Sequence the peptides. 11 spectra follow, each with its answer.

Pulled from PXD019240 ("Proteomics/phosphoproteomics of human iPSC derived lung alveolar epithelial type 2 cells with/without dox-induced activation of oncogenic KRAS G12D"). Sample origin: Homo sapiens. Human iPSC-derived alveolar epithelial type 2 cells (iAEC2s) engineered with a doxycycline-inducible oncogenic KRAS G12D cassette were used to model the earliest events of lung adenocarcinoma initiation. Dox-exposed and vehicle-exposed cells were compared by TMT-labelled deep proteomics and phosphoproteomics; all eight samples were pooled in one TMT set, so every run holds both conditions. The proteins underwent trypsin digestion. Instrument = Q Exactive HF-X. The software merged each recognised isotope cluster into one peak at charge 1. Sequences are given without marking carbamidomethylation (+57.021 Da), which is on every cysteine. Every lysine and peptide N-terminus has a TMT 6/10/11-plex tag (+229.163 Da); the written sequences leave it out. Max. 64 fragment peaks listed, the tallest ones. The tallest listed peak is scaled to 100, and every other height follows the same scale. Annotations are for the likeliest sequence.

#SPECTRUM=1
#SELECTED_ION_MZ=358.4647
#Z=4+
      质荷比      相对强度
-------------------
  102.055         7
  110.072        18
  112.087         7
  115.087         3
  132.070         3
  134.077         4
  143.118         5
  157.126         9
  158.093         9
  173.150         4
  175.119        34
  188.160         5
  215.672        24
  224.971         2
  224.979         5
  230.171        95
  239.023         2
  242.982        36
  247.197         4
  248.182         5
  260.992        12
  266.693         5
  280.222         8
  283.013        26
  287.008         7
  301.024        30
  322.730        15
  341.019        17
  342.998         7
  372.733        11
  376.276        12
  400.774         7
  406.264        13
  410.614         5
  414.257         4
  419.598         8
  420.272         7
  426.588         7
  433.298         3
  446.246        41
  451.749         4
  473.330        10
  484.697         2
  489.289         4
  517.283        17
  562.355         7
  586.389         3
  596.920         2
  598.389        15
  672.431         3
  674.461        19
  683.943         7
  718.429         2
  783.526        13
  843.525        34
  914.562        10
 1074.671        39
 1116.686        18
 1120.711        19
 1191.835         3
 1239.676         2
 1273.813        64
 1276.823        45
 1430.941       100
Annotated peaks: {"376.276": "y1 +K", "473.330": "y2 +P", "843.525": "y5 +RVD", "914.562": "y6 +A", "517.283": "b3 +EAS", "489.289": "a3", "102.055": "imm(E)", "112.087": "imm(R-NH3)", "230.171": "whole tag"}
Sequence: EASARVDPK (prob. 0.90)
Mass error: +0.2 ppm
Backbone bonds with an ion: 4 of 8
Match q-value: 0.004

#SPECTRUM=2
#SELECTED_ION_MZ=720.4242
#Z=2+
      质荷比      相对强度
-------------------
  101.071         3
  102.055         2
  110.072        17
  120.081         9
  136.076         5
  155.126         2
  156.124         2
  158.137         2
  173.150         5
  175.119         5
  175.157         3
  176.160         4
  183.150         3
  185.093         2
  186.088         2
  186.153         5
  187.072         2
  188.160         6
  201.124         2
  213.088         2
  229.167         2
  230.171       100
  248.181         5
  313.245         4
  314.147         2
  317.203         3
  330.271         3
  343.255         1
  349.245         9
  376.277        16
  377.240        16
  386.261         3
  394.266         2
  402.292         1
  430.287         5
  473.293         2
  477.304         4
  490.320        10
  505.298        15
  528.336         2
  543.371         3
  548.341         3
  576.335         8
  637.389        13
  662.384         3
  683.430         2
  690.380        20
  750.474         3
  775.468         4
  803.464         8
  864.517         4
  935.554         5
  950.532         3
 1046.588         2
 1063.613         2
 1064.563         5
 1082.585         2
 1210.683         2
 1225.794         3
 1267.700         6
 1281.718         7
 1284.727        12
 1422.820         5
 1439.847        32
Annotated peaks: {"376.277": "y1 +K", "490.320": "y2 +N", "637.389": "y3 +F", "750.474": "y4 +I", "864.517": "y5 +N", "935.554": "y6 +A", "1063.613": "y7 +Q", "377.240": "b1 +F", "505.298": "b2 +Q", "576.335": "b3 +A", "690.380": "b4 +N", "803.464": "b5 +I", "950.532": "b6 +F", "473.293": "y2-NH3", "1046.588": "y7-NH3", "349.245": "a1", "477.304": "a2", "548.341": "a3", "662.384": "a4", "775.468": "a5", "1439.847": "precursor", "314.147": "QAN internal", "101.071": "imm(Q)", "120.081": "imm(F)", "230.171": "whole tag"}
Sequence: FQANIFNK (prob. 0.99)
Mass error: +0.0 ppm
Backbone bonds with an ion: 7 of 7
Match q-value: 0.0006

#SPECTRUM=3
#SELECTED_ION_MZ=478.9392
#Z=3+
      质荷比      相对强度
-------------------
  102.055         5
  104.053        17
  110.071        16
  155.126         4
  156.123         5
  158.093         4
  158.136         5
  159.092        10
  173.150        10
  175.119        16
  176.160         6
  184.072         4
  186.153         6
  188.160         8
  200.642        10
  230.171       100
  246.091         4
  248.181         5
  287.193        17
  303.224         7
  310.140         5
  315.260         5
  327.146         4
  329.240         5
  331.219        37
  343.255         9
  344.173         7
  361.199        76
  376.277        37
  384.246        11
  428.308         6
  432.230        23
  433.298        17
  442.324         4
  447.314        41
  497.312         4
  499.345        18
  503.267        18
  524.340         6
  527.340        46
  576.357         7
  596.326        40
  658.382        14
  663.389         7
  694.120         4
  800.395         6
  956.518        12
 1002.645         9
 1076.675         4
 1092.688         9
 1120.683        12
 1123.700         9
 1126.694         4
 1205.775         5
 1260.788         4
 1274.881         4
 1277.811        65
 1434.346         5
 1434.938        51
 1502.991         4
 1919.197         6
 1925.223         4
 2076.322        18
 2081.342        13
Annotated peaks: {"376.277": "y1 +K", "447.314": "y2 +A", "576.357": "y3 +E", "663.389": "y4 +S", "331.219": "b1 +T", "527.340": "b3 +PV", "658.382": "b4 +M", "303.224": "a1", "499.345": "a3", "102.055": "imm(E)", "104.053": "imm(M)", "230.171": "whole tag"}
Sequence: TPVMNSEAK (prob. 0.99)
Mass error: +0.3 ppm
Backbone bonds with an ion: 7 of 8
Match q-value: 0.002

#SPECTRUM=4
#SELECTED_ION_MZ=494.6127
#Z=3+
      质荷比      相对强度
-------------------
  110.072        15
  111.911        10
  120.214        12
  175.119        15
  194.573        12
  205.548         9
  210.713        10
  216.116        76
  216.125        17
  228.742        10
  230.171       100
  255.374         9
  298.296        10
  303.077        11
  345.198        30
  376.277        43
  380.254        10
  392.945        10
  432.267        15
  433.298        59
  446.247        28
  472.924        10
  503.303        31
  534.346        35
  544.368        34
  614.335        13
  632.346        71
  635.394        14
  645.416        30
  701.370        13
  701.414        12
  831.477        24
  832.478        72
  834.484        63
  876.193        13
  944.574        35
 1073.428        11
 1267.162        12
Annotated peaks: {"376.277": "y1 +K", "433.298": "y2 +G", "534.346": "y3 +T", "635.394": "y4 +T", "432.267": "b2 +TT", "503.303": "b3 +A", "632.346": "b4 +E", "832.478": "y6-H2O", "614.335": "b4-H2O", "701.370": "b5-H2O", "230.171": "whole tag"}
Sequence: TTAESQTTGK (prob. 0.99)
Mass error: +1.6 ppm
Backbone bonds with an ion: 7 of 9
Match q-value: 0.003

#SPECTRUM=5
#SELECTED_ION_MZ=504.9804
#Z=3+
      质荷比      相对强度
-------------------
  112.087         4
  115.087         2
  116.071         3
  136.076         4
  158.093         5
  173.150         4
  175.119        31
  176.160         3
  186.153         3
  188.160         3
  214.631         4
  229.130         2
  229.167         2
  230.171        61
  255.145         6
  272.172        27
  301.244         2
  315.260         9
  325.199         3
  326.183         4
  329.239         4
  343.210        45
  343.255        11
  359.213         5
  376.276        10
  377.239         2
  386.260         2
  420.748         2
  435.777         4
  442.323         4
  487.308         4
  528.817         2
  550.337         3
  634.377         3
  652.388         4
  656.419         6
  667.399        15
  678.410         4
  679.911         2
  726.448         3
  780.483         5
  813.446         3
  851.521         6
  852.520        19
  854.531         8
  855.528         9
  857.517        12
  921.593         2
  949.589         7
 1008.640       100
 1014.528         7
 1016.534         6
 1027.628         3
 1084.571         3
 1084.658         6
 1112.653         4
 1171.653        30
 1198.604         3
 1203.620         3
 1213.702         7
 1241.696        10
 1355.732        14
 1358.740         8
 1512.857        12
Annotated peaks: {"175.119": "y1 +R", "857.517": "y5", "329.239": "b1 +V", "442.323": "b2 +L", "656.419": "b4 +VD", "158.093": "y1-NH3", "726.448": "y4-NH3", "420.748": "y5-NH3++", "301.244": "a1", "112.087": "imm(R-NH3)", "230.171": "whole tag"}
Sequence: VLVDNPKNR (prob. 0.90)
Mass error: +0.3 ppm
Backbone bonds with an ion: 4 of 8
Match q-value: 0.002

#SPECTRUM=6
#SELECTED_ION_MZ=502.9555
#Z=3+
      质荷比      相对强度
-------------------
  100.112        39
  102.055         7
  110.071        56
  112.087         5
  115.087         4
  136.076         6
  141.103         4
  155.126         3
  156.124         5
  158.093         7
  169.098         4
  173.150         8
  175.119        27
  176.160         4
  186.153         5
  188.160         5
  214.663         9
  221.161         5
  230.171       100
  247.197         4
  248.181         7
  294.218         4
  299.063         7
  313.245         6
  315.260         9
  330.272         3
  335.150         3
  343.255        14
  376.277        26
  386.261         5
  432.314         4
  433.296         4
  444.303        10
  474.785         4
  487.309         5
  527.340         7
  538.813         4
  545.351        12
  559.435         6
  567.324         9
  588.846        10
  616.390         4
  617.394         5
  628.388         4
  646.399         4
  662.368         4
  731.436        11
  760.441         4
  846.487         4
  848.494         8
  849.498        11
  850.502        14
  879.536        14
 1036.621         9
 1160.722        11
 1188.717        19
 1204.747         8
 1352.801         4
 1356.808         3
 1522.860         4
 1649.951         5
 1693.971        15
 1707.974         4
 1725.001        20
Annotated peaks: {"376.277": "y1 +K", "343.255": "b1 +I", "444.303": "b2 +T", "545.351": "b3 +T", "646.399": "b4 +T", "760.441": "b5 +N", "487.309": "y2-NH3", "527.340": "b3-H2O", "628.388": "b4-H2O", "315.260": "a1", "102.055": "imm(E)", "230.171": "whole tag"}
Sequence: ITTTNENQK (prob. 0.90)
Mass error: -0.6 ppm
Backbone bonds with an ion: 6 of 8
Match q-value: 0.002

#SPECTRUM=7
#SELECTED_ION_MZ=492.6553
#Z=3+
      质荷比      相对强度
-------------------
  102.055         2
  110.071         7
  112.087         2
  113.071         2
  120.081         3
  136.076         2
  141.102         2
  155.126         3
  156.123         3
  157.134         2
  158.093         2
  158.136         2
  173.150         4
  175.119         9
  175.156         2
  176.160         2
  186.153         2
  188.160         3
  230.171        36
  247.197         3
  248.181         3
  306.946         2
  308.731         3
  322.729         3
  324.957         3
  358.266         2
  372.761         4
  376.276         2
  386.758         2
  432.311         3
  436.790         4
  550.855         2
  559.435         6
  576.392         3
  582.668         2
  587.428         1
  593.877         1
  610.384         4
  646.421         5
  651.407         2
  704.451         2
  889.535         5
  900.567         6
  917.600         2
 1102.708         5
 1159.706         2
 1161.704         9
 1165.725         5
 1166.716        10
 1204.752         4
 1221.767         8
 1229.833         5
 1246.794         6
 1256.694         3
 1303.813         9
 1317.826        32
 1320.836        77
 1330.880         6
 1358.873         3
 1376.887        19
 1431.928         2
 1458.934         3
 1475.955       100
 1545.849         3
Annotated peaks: {"576.392": "y3 +KTV", "704.451": "y4 +Q", "889.535": "y6 +GQ", "587.428": "b1 +K", "322.729": "b2++ +G", "386.758": "b3++ +Q", "900.567": "b4 +Q", "1358.873": "b6 +KT", "559.435": "a1", "1330.880": "a6", "1475.955": "precursor", "230.171": "whole tag"}
Sequence: KGQQKTV (prob. 0.90)
Mass error: +0.0 ppm
Backbone bonds with an ion: 5 of 6
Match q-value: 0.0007

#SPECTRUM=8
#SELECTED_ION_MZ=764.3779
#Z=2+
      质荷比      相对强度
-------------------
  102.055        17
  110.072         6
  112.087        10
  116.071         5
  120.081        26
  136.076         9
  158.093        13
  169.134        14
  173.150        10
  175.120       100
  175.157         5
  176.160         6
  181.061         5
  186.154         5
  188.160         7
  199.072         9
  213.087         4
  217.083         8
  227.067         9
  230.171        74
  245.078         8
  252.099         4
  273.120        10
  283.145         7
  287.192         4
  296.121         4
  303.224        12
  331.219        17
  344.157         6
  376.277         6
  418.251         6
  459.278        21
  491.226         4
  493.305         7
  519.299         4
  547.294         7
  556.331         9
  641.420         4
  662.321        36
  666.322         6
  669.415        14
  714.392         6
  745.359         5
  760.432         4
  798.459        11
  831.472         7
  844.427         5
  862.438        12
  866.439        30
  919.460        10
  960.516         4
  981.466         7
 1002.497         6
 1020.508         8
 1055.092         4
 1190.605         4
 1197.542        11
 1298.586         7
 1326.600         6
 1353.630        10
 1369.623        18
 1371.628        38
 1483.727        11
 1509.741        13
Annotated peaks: {"175.120": "y1 +R", "666.322": "y6", "866.439": "y8 +TV", "981.466": "y9 +D", "1197.542": "y11 +SE", "331.219": "b1 +T", "418.251": "b2 +S", "547.294": "b3 +E", "662.321": "b4 +D", "862.438": "b6 +TV", "919.460": "b7 +G", "1020.508": "b8 +T", "1353.630": "b11 +FAD", "158.093": "y1-NH3", "273.120": "y2-NH3", "344.157": "y3-NH3", "745.359": "b5-H2O", "844.427": "b6-H2O", "1002.497": "b8-H2O", "303.224": "a1", "519.299": "a3", "199.072": "SE-H2O internal", "217.083": "SE internal", "227.067": "ED-H2O internal", "245.078": "ED internal", "102.055": "imm(E)", "112.087": "imm(R-NH3)", "120.081": "imm(F)", "230.171": "whole tag"}
Sequence: TSEDTVGTFADR (prob. 0.99)
Mass error: -0.2 ppm
Backbone bonds with an ion: 8 of 11
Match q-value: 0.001

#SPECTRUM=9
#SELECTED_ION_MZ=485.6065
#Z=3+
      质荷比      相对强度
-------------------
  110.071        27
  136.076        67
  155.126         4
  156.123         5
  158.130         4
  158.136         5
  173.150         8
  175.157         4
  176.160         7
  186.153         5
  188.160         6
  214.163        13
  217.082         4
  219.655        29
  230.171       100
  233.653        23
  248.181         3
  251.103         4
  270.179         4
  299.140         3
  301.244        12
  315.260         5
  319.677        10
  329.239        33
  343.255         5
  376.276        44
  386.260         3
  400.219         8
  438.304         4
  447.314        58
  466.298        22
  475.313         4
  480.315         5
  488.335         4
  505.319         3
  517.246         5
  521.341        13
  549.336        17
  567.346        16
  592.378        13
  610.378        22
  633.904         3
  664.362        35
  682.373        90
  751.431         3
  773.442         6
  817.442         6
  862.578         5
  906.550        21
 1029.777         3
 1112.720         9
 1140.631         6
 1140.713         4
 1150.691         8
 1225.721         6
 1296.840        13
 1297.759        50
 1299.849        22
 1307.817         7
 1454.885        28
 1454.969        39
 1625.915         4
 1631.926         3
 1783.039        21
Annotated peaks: {"376.276": "y1 +K", "447.314": "y2 +A", "610.378": "y3 +Y", "773.442": "y4 +Y", "329.239": "b1 +V", "466.298": "b2 +H", "233.653": "b2++", "567.346": "b3 +T", "682.373": "b4 +D", "549.336": "b3-H2O", "664.362": "b4-H2O", "301.244": "a1", "438.304": "a2", "217.082": "TD internal", "110.071": "imm(H)", "136.076": "imm(Y)", "230.171": "whole tag"}
Sequence: VHTDYYAK (prob. 0.99)
Mass error: +0.4 ppm
Backbone bonds with an ion: 7 of 7
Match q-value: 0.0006

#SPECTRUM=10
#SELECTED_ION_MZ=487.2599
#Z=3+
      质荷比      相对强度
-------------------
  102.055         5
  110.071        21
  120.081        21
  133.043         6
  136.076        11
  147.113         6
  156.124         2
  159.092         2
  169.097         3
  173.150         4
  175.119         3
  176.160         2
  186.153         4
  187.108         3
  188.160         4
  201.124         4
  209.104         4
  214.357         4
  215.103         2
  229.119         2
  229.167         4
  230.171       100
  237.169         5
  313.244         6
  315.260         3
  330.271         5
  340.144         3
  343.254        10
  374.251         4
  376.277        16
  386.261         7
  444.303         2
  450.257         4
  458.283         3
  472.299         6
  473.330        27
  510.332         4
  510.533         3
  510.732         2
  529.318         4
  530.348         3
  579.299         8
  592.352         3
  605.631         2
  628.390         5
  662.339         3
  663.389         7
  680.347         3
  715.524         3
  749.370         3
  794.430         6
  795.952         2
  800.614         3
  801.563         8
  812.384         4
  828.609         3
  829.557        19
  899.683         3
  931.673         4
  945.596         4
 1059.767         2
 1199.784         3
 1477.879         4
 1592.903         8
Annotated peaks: {"376.277": "y1 +K", "473.330": "y2 +P", "237.169": "y2++", "450.257": "b2 +YG", "579.299": "b3 +E", "680.347": "b4 +T", "662.339": "b4-H2O", "102.055": "imm(E)", "120.081": "imm(F)", "133.043": "imm(C(cam))", "136.076": "imm(Y)", "230.171": "whole tag"}
Sequence: YGETCFPK (prob. 0.98)
Mass error: -0.3 ppm
Backbone bonds with an ion: 5 of 7
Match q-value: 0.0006

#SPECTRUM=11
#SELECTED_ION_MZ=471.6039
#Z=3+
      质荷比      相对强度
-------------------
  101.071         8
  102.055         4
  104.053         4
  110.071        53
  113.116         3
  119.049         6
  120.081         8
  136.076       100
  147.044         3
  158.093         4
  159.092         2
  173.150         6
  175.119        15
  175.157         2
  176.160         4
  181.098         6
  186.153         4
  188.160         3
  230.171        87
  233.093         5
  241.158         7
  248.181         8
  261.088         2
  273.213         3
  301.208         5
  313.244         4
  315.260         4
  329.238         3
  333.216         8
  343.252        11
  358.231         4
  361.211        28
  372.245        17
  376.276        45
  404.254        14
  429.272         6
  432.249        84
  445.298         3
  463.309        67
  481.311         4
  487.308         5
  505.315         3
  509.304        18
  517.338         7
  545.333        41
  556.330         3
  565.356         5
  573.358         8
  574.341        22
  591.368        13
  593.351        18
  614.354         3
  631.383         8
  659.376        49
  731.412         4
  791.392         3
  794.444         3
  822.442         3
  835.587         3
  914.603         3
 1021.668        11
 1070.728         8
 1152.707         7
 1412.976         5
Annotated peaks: {"376.276": "y1 +K", "463.309": "y2 +S", "591.368": "y3 +Q", "361.211": "b1 +M", "432.249": "b2 +A", "545.333": "b3 +L", "659.376": "b4 +N", "822.442": "b5 +Y", "445.298": "y2-H2O", "573.358": "y3-H2O", "574.341": "y3-NH3", "333.216": "a1", "404.254": "a2", "517.338": "a3", "631.383": "a4", "794.444": "a5", "101.071": "imm(Q)", "104.053": "imm(M)", "136.076": "imm(Y)", "230.171": "whole tag"}
Sequence: MALNYQSK (prob. 0.99)
Mass error: -0.0 ppm
Backbone bonds with an ion: 7 of 7
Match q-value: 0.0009